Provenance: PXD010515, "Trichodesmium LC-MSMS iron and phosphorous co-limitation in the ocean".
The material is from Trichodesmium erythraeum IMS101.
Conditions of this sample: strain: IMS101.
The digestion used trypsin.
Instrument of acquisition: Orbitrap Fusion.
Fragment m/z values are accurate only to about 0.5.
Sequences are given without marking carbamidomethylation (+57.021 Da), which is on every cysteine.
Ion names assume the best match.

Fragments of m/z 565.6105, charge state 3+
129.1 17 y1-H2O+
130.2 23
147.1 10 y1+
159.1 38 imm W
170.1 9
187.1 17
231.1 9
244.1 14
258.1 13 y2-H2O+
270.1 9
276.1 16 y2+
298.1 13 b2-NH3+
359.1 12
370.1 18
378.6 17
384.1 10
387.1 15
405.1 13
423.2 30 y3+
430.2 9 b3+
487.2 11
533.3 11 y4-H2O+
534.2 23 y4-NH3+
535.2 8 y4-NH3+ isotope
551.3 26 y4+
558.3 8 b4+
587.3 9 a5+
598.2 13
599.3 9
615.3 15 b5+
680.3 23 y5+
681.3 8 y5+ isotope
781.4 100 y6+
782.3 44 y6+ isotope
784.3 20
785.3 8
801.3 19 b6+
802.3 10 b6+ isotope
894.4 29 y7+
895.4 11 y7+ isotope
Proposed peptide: WKDQGWITEQFEK
Estimated confidence: 99%
Precursor error: -0.2 ppm | Explained intensity: 68% | Protein match: Lysozyme (Tery_3633, Q10YH6) | Taxon: Trichodesmium erythraeum | Residues whose order the peaks leave open: W1-D3